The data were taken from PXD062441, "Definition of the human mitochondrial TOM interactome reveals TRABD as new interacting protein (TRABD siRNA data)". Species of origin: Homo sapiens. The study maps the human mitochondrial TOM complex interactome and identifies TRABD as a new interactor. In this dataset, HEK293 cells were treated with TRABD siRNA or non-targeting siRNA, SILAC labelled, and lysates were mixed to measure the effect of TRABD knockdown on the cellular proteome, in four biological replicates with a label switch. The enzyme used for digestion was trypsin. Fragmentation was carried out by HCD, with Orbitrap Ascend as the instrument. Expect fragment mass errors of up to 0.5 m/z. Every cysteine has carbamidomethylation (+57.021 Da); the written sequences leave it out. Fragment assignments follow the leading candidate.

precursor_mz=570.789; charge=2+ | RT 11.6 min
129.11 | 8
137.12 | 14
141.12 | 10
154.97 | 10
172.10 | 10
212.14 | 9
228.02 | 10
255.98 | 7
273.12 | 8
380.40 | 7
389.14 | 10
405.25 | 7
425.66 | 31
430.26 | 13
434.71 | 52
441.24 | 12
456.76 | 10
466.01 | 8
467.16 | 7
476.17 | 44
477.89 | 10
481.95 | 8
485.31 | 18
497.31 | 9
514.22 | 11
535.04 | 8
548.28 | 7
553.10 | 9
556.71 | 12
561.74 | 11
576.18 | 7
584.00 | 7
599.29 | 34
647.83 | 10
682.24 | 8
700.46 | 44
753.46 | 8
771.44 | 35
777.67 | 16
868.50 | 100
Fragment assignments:
212.14	y2
700.46	y7
771.44	y8
868.50	y9
434.71	y9^2
485.31	y10^2
172.10	b2
273.12	b3
137.12	y1-H2O
753.46	y8-H2O
154.97	b2-NH3
255.98	b3-NH3
441.24	b5 or y4
599.29	y6 or b7
561.74	precursor-H2O^2
Best candidate: GNTPATGTTQGK(+8.01)
Match probability: 0.99
Mods: a heavy SILAC label on K12
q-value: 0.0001
Protein match: Ribosome-binding protein 1 (RRBP1, Q9P2E9)
Taxon: Homo sapiens
Residues whose order the peaks leave open: G1-N2, T6-Q10, G11-K12